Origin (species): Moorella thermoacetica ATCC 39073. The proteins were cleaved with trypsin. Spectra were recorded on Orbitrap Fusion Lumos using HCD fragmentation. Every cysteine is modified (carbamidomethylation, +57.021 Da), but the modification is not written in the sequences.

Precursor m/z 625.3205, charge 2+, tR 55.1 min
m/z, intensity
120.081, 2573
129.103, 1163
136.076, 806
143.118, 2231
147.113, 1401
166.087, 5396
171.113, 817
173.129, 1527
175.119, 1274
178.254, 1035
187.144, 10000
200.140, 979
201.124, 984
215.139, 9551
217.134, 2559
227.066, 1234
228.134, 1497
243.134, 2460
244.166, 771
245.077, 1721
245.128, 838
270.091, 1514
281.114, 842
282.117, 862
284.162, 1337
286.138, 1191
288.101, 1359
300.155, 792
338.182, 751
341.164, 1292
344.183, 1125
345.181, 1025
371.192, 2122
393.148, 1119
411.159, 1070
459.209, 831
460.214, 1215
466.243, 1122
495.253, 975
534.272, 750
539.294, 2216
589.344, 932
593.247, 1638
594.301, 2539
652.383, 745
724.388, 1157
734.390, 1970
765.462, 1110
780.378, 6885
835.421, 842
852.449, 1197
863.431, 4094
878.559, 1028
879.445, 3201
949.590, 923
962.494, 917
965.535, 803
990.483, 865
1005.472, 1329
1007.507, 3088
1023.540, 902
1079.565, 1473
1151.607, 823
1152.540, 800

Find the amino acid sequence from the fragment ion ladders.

The precursor at m/z 625.3205 with charge 2+ has a neutral mass of 1248.626 Da.

Here is the y series, read from the C-terminus and starting from water plus a proton (19.018):
y1 175.119: +156.101 = R
y2 338.182: +163.063 = Y
y3 466.243: +128.061 = Q
y4 594.301: +128.058 = Q
y5 780.378: +186.077 = W
y6 879.445: +99.067 = V
y7 1007.507: +128.062 = Q
Spacing between the final y ion and MH+: 242.13 = a gap that may be E + L/I, or K + N (this step gives no order)

b series | from N-terminus | start H+ (1.007):
b2 243.134: +242.127 = a gap that may be E + L/I, or K + N (this step gives no order)
b3 371.192: +128.058 = Q

These steps get as far as (242.127 Da)QVWQQYR, leaving the gaps open.

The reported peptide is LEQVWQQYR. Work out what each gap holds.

Gap 242.127 -> LE (242.127)
The whole peptide comes to 1248.625 Da, against 1248.626 measured.

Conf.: firm
Peaks accounted for:
- 136.076: immonium Y
- 175.119: y1
- 215.139: a2
- 243.134: b2
- 338.182: y2
- 371.192: b3
- 466.243: y3
- 594.301: y4
- 780.378: y5
- 879.445: y6
- 990.483: y7-NH3
- 1007.507: y7
Probable second peptide in the scan: VGELQAEYLTK [z=2] - y1 147.113, b3 286.138, y6 724.388, y7 852.449, y8 965.535